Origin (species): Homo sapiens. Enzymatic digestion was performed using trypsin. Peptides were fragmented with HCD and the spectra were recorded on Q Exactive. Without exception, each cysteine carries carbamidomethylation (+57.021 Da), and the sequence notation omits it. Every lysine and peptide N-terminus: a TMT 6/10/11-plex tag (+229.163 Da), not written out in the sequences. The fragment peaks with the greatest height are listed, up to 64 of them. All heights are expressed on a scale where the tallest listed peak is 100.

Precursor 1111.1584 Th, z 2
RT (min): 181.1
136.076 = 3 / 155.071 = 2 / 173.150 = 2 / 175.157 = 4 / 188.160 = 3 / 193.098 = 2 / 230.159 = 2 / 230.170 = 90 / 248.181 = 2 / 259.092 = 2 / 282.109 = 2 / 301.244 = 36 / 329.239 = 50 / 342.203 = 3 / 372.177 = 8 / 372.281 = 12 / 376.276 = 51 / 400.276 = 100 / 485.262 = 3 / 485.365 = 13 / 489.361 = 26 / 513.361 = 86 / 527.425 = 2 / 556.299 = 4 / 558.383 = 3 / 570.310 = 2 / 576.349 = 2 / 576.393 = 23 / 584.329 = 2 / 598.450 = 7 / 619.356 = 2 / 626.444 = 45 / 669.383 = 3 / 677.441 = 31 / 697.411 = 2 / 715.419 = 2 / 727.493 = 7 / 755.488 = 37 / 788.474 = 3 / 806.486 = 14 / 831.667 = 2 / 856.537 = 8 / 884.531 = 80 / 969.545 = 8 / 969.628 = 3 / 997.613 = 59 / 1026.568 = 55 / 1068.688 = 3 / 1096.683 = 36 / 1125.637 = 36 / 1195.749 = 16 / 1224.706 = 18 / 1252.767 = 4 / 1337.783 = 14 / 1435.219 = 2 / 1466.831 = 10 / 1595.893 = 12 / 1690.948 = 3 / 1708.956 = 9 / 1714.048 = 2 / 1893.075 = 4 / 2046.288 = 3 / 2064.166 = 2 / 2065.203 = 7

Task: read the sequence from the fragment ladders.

For precursor m/z 1111.1584 and charge 2+: neutral mass 2220.302 Da.

The y series is read from the C-terminus and starts from water plus a proton (19.018):
y1 376.276: +357.258 = K(+229.16)
y2 489.361: +113.085 = L/I
y3 576.393: +87.032 = S
y4 677.441: +101.048 = T
y5 806.486: +129.045 = E
y6 969.545: +163.059 = Y
y7 1026.568: +57.023 = G
y8 1125.637: +99.069 = V
y9 1224.706: +99.069 = V
y10 1337.783: +113.077 = L/I
y11 1466.831: +129.048 = E
y13 1708.956: +242.125 = a gap that fits E + L/I (order open)
y15 1893.075: +184.119 = a gap that fits A + L/I (order open)
From the end of the y ladder to the whole peptide (MH+): 328.23 = V with the terminal +229.16

b series, N-terminal residue first, counted from a proton (1.007):
b1 329.239: +328.232 = V with the terminal +229.16
b2 400.276: +71.037 = A
b3 513.361: +113.085 = L/I
b4 626.444: +113.083 = L/I
b5 755.488: +129.044 = E
b6 884.531: +129.043 = E
b7 997.613: +113.082 = L/I
b8 1096.683: +99.070 = V
b9 1195.749: +99.066 = V
b10 1252.767: +57.018 = G

The spectrum matches VAIIEELVVGYETSLK, whose calculated mass is 2220.302 Da. The masses do not tell L from I, so that choice is not read from the ladders.

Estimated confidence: very strong
Ions assigned: 136.08 -> imm(Y), 230.17 -> cleaved tag, 259.09 -> int EE, 301.24 -> a1, 329.24 -> b1, 342.20 -> int ELV, 372.18 -> int IEE, 372.28 -> a2, 376.28 -> y1, 400.28 -> b2, 485.26 -> int IIEE, 485.37 -> a3, 489.36 -> y2, 513.36 -> b3, 558.38 -> y3-H2O, 576.39 -> y3, 598.45 -> a4, 626.44 -> b4, 677.44 -> y4, 727.49 -> a5, 755.49 -> b5, 788.47 -> y5-H2O, 806.49 -> y5, 856.54 -> a6, 884.53 -> b6, 969.55 -> y6, 997.61 -> b7, 1026.57 -> y7, 1068.69 -> a8, 1096.68 -> b8, 1125.64 -> y8, 1195.75 -> b9, 1224.71 -> y9, 1252.77 -> b10, 1337.78 -> y10, 1466.83 -> y11, 1690.95 -> y13-H2O, 1708.96 -> y13, 1893.08 -> y15